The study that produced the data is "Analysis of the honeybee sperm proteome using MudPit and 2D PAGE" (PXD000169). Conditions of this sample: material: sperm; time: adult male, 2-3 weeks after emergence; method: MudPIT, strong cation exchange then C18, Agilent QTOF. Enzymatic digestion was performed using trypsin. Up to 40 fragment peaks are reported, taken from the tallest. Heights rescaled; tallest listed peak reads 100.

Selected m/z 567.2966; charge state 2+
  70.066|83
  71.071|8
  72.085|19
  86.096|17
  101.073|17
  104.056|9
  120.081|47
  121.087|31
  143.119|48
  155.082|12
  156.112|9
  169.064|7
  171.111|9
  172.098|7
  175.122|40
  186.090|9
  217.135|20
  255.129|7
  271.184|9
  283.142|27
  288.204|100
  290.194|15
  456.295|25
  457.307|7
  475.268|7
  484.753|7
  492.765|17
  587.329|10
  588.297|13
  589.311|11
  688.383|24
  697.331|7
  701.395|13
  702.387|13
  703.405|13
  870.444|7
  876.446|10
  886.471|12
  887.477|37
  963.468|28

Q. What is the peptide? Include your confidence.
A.
1. AVSGMTMPLAR [99%]

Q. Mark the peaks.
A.
70.066,Imm-P
143.119,a2
175.122,y1
963.468,y9
456.295,y4
688.383,y6
86.096,Imm-L/I
876.446,y8
587.329,y5
171.111,b2
71.071,Imm-P+i
870.444,b9-H2O

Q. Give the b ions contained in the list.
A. b2.

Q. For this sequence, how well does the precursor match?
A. The expected m/z is 567.2939, making the error +4.7 ppm.

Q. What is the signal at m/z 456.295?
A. Ion y4 is the peak at m/z 456.295: the last 4 residues (PLAR), charge 1+.

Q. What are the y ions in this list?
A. y1, y4, y5, y6, y8 and y9.